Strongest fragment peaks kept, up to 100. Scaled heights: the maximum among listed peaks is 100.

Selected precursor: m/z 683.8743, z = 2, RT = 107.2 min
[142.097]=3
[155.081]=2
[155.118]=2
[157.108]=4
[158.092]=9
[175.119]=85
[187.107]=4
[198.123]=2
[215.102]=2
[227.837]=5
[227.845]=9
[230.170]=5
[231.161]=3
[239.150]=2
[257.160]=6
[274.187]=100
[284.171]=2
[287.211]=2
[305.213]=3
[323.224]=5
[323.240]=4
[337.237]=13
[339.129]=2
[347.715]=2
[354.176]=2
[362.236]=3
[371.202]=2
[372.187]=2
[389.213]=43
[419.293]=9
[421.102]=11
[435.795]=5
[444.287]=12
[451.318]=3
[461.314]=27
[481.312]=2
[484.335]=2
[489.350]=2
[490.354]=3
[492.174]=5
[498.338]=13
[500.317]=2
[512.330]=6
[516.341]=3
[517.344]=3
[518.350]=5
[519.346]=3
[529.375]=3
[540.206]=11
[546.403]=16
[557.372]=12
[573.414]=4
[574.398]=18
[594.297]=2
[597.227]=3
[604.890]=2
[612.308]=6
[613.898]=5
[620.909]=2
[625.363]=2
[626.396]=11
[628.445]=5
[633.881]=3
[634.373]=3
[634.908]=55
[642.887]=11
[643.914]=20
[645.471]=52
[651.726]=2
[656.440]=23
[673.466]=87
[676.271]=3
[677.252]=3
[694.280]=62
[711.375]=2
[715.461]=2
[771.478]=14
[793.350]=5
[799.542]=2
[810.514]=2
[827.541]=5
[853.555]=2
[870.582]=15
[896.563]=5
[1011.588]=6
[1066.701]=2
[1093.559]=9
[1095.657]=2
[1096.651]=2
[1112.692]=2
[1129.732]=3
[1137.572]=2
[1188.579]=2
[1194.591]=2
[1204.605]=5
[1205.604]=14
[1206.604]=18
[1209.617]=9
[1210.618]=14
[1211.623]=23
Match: [TMTpro]-RLVPGC[Trioxidation]DVR, 0.90
Modifications: a TMTpro tag on the N-terminus and trioxidation on C6
Formula: C50[13C]7H100N16[15N]2O18S
Intensity explained: 59%
Cleavages seen: 8 of 8
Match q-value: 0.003
Source protein: Hexokinase-2 (HK2, P52789)
Residues: 433-441
Measured neutral mass: 1365.734 Da
Order taken from the database: none
Peak labels: 274.187 y2, 673.466 b3, 175.119 y1, 694.280 y6, 645.471 a3, 389.213 y3, 461.314 b1, 656.440 b3-17, 574.398 b2, 546.403 a2, 557.372 b2-17, 421.102 int(PGC[Trioxidation]D), 540.206 y4, 158.092 y1-17, 1093.559 b7, 257.160 y2-17, 827.541 b5, 793.350 y7, 187.107 int(DV-28), 157.108 y1-18, 676.271 y6-18, 305.213 tag ion, 597.227 y5, 677.252 y6-17, 799.542 a5, 372.187 y3-17, 155.081 int(PG), 215.102 int(DV), 339.129 y6-17^2, 371.202 y3-18, 810.514 b5-17

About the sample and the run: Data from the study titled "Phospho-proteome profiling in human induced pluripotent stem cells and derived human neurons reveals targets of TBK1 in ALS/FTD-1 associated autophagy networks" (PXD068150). Biological source: Homo sapiens. The protease here was trypsin. Ion dissociation was performed by HCD.